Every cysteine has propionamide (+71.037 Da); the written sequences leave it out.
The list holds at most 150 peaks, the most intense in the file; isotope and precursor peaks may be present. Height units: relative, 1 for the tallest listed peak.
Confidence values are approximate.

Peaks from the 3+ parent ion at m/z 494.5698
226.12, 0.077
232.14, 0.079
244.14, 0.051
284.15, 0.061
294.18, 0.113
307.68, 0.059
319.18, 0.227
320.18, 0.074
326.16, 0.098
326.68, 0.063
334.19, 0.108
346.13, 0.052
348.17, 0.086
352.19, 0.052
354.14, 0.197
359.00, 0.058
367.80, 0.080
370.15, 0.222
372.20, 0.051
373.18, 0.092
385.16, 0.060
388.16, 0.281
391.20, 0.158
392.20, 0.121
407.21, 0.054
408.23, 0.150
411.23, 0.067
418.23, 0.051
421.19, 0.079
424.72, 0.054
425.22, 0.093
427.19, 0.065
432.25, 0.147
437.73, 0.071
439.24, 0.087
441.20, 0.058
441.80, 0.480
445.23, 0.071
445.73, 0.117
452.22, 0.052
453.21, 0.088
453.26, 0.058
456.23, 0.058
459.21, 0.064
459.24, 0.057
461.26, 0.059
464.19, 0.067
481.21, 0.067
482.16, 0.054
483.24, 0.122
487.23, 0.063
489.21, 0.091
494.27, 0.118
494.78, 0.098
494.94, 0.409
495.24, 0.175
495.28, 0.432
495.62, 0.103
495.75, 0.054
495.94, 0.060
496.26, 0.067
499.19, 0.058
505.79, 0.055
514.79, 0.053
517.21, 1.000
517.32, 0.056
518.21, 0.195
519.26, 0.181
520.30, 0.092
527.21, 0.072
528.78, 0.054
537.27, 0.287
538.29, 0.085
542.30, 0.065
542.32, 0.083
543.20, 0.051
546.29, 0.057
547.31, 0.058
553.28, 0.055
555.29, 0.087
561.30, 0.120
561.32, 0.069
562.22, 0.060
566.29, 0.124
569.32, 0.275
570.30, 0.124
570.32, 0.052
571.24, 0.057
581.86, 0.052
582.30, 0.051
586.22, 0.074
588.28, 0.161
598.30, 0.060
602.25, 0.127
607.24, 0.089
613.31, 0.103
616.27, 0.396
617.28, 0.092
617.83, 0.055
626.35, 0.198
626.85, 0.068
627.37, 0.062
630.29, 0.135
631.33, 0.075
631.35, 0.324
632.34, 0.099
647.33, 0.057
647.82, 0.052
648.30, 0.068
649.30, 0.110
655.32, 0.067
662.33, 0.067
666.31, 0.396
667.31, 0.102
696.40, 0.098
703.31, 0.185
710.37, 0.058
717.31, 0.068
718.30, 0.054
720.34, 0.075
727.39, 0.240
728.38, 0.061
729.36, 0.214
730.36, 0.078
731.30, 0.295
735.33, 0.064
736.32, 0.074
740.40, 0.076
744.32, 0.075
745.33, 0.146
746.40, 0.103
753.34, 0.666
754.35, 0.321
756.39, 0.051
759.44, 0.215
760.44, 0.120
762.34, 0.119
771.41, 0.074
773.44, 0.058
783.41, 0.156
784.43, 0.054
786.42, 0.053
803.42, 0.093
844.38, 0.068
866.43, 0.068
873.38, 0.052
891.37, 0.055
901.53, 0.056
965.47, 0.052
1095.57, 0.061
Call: YSHEVLSEENFK
Confidence in the match: near certain, 99%
Runners-up: none
Modifications: none | Theoretical neutral mass: 1480.6834 Da | Error: +2.8 ppm | Intensity explained: 33% | Taxon: Homo sapiens | Residues whose order the peaks leave open: Y1-H3, F11-K12
Fragment assignments: 294.18 y2, 346.13 SEE internal, 354.14 SHE internal, 370.15 b3-H2O, 388.16 b3, 391.20 y3-NH3, 408.23 y3, 453.21 SHEV internal, 459.21 LSEE internal, 489.21 a4, 499.19 b4-H2O, 517.21 b4, 518.21 b4 isotope, 519.26 y4-H2O, 537.27 y4, 588.28 a5, 616.27 b5, 617.28 b5 isotope, 648.30 y5-H2O, 666.31 y5, 667.31 y5 isotope, 729.36 b6, 730.36 b6 isotope, 735.33 y6-H2O, 736.32 y6-NH3, 753.34 y6, 754.35 y6 isotope, 866.43 y7

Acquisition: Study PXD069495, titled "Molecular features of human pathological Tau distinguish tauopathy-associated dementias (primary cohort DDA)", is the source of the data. The biological source of the sample is Homo sapiens. Recorded for this sample: material: cerebral cortex; clinical group: chronic traumatic encephalopathy; extract: sarkosyl-insoluble fraction. Protein digestion was performed with trypsin. The instrument was timsTOF Pro.